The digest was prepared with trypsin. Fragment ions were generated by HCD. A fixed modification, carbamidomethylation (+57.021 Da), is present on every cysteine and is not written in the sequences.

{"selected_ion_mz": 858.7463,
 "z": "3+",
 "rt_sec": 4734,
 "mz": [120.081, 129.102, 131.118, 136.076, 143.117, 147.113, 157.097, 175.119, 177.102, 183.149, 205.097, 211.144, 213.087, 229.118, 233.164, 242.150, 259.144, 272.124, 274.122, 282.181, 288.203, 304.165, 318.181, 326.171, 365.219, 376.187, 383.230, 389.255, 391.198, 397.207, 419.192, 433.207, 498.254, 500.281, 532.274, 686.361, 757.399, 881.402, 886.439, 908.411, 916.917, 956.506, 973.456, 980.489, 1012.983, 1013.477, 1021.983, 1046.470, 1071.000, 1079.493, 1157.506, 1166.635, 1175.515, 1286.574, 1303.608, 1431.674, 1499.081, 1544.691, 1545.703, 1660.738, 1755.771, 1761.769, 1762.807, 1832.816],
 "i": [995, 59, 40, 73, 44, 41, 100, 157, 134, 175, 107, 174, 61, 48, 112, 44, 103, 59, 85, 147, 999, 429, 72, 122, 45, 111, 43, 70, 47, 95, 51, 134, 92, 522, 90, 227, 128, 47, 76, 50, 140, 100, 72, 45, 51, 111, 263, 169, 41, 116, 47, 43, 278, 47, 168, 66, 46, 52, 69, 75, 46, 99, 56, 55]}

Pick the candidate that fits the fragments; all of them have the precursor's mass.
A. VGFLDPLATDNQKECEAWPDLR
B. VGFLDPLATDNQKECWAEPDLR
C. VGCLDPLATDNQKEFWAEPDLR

The answer is A. Count the b and y ions that match: 22 for A, 20 for B and 6 for C.

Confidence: 0.99
Fragment assignments:
* 175.119 = y1
* 288.203 = y2
* 500.281 = y4
* 686.361 = y5
* 757.399 = y6
* 886.439 = y7
* 1046.470 = y8
* 1175.515 = y9
* 1303.608 = y10
* 1431.674 = y11
* 1545.703 = y12
* 1660.738 = y13
* 1761.769 = y14
* 881.402 = y14++
* 1832.816 = y15
* 916.917 = y15++
* 973.456 = y16++
* 1021.983 = y17++
* 1079.493 = y18++
* 157.097 = b2
* 304.165 = b3
* 532.274 = b5
* 1157.506 = y9-H2O
* 1286.574 = y10-NH3
* 1012.983 = y17-H2O++
* 1013.477 = y17-NH3++
* 129.102 = a2
* 177.102 = int. GF-CO
* 183.149 = int. PL-CO
* 205.097 = int. GF
* 211.144 = int. PL
* 213.087 = int. DP
* 229.118 = int. LD
* 282.181 = int. PLA
* 318.181 = int. GFL
* 326.171 = int. LDP
* 376.187 = int. FLD
* 383.230 = int. PLAT
* 397.207 = int. DPLA
* 433.207 = int. GFLD
* 498.254 = int. PLATD
* 120.081 = F immonium